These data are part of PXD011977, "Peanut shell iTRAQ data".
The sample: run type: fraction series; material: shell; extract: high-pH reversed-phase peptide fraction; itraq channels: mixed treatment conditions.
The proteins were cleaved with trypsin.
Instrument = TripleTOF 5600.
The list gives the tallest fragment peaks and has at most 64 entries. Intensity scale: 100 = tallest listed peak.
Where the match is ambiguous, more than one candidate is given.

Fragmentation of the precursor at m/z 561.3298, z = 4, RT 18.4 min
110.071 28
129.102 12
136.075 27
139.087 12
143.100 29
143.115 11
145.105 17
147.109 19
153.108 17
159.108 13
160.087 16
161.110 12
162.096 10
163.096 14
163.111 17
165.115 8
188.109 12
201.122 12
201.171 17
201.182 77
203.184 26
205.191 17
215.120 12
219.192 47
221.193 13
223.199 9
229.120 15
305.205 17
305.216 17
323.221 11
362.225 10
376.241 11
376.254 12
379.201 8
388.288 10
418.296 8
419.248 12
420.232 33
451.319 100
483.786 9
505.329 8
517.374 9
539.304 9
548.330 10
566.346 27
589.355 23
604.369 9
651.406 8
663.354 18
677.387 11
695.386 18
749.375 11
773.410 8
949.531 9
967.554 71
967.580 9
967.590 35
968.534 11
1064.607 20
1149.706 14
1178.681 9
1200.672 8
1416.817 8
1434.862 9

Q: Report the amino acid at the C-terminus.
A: It is lysine (K).

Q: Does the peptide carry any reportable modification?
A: Yes. Modification entry: an iTRAQ 8-plex tag on the N-terminus, an iTRAQ 8-plex tag on K2 and an iTRAQ 8-plex tag on K12.

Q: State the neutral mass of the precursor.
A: From (m/z − 1.00728) × 4 we get 2241.290 Da.

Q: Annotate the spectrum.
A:
451.319	y1
566.346	y2
695.386	y3
1178.681	y8
420.232	b1
967.554	b3
1064.607	b4
589.355	b5^2+
1434.862	b8
548.330	y2-H2O
677.387	y3-H2O
1416.817	b8-H2O

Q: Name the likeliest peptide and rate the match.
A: [iTRAQ8plex]-DK[iTRAQ8plex]DPIISGIEDK[iTRAQ8plex]
Estimated confidence: 99%

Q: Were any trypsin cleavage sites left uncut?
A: The peptide has 1, after K2.

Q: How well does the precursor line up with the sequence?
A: Calc. m/z 561.3319, error -3.7 ppm.